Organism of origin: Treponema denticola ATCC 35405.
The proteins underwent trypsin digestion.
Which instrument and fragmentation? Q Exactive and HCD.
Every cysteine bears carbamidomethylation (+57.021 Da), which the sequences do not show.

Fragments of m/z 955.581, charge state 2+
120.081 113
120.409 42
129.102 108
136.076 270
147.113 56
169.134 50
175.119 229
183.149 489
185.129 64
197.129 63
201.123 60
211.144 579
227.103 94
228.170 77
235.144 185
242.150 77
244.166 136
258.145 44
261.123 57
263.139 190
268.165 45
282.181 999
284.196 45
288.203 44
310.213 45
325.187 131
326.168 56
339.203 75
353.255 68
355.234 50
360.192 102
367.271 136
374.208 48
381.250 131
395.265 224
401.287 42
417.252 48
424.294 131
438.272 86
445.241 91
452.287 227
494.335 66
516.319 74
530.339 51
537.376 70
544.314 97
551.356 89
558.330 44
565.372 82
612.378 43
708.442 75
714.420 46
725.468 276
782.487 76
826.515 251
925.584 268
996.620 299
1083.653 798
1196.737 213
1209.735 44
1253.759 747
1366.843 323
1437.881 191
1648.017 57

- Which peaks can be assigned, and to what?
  {"175.119": "y1 +R", "288.203": "y2 +L", "401.287": "y3 +L", "725.468": "y6 +PVQ", "826.515": "y7 +T", "925.584": "y8 +V", "996.620": "y9 +A", "1083.653": "y10 +S", "1196.737": "y11 +I", "1253.759": "y12 +G", "1366.843": "y13 +L", "1437.881": "y14 +A", "1648.017": "y16 +PL", "263.139": "b2 +VY", "360.192": "b3 +P", "544.314": "b5 +LA", "714.420": "b7 +LG", "708.442": "y6-NH3", "235.144": "a2", "516.319": "a5", "169.134": "int. PV-CO", "183.149": "int. PL-CO", "185.129": "int. LA", "197.129": "int. PV", "201.123": "int. IS", "211.144": "int. PL", "242.150": "int. QL", "258.145": "int. GIS", "261.123": "int. YP", "282.181": "int. PLA", "284.196": "int. LGI", "325.187": "int. PVQ", "355.234": "int. QLL", "374.208": "int. YPL", "395.265": "int. PLAL", "438.272": "int. PVQL", "452.287": "int. PLALG", "551.356": "int. PVQLL", "565.372": "int. PLALGI", "136.076": "imm. Y"}

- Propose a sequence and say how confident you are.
  VYPLALGISAVTPVQLLR
Probability correct: 0.99
Also possible: none in contention

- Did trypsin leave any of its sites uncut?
  No missed sites.

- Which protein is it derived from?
  peptidoglycan glycosyltransferase (TDE_1741, Q73LX1), residues 553 to 570.